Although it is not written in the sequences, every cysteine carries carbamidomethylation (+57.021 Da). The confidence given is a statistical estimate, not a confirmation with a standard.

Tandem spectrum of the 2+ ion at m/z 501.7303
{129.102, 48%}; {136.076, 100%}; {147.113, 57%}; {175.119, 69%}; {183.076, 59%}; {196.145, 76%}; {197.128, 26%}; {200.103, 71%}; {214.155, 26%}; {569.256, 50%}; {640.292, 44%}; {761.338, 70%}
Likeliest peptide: AQYASGYDK (0.99)
Modified residues: none | Theoretical neutral mass: 1001.4454 Da | Mass error: +0.6 ppm | Intensity explained: 62% | Order not shown by the fragments: A1-Q2, S5-D8
Assignments:
{129.102, 48%} y1-H2O; {136.076, 100%} Y immonium; {147.113, 57%} y1; {175.119, 69%} none; {183.076, 59%} b2-NH3; {196.145, 76%} none; {197.128, 26%} none; {200.103, 71%} b2; {214.155, 26%} none; {569.256, 50%} y5; {640.292, 44%} y6; {761.338, 70%} none

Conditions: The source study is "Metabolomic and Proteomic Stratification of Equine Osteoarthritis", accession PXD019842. Derived from Equus caballus. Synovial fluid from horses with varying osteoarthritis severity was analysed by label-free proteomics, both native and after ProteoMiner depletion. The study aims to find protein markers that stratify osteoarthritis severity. Sample details: material: synovial fluid; extract: ProteoMiner depleted. The proteins were cleaved with trypsin. Instrument = Q Exactive.